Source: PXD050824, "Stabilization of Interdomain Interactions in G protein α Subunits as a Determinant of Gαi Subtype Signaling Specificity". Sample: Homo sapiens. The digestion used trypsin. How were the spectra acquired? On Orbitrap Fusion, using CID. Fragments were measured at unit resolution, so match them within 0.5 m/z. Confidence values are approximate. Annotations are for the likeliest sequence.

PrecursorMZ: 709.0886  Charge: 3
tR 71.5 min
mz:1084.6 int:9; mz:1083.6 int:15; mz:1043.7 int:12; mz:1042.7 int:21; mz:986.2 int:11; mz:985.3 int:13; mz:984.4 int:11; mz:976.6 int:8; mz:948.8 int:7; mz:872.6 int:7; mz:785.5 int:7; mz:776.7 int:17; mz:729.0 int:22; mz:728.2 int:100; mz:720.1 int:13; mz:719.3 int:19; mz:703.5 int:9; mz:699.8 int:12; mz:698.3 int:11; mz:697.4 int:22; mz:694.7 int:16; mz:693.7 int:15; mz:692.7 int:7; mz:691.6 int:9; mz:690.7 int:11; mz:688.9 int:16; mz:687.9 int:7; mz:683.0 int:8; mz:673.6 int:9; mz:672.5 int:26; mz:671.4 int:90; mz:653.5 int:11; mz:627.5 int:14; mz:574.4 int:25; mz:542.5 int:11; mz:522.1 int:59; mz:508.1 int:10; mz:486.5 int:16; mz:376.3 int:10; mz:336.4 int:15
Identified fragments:
y1 +K[TMT6plex]	376.3
y3 +PT	574.4
y4 +P	671.4
y4 2+	336.4
y5 +N	785.5
y6 +S	872.6
y8 +PN	1083.6
y8 2+	542.5
y11 2+ +PLA	683.0
b5 2+	486.5
b6 +A	1042.7
b6 2+	522.1
b8 2+ +PN	627.5
b10 2+ +SN	728.2
b11 2+ +P	776.7
y4-H2O	653.5
parent-H2O 3+	703.5
y4 iso1	672.5
b6 iso1	1043.7
y8 iso1	1084.6
Candidate sequences:
  [TMT6plex]-SSK[TMT6plex]PLAPNSNPPTK[TMT6plex] - high, 99%
Formula: C86[13C]12H164N21[15N]3O27
Calculated monoisotopic mass: 2124.2511 Da
Precursor error: -3.4 ppm
Cleavages seen: 8 of 13
Protein match: Zinc finger E-box-binding homeobox 2 (ZEB2, O60315)
Location: 711-724
Protein's organism: Homo sapiens
Precursor neutral mass: 2124.244 Da